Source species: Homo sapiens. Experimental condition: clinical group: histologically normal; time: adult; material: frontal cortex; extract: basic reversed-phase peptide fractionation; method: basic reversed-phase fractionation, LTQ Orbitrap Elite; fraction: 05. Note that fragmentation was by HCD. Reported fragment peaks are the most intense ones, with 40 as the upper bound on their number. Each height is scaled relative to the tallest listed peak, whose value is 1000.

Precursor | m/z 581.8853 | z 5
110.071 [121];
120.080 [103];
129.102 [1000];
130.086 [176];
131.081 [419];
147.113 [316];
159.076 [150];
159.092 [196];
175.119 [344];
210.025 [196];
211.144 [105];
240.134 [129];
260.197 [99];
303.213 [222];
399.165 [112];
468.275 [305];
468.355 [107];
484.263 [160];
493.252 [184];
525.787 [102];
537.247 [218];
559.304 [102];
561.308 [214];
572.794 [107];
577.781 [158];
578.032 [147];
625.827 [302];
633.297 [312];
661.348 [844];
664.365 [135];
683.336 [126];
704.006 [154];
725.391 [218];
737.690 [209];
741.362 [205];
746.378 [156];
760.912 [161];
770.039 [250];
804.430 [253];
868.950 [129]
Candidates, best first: {"SASKHSPTEDEESAKAEADAYIREKR": 0.99}
Molecular formula: C120H193N37O47
Source protein: Microtubule-associated protein 1B (MAP1B, P46821)
Residues: 965-990
Species: Homo sapiens
Residues whose order the peaks leave open: S1-A2, S3-S6, E9-E11, A20-E24
Peak annotations: immonium H = 110.07 | a(2) = 131.08 | b(2) = 159.08 | y(1) = 175.12 | y(2) = 303.21 | y(7)++ = 468.28 | b(5)-H2O = 493.25 | y(8)++ = 525.79 | y(9)++ = 561.31 | y(10)++ = 625.83 | y(11)++ = 661.35 | y(18)+++ = 704.01 | y(12)++ = 725.39 | y(19)+++ = 737.69 | y(13)++ = 760.91 | y(20)+++ = 770.04 | y(14)++ = 804.43 | y(15)++ = 868.95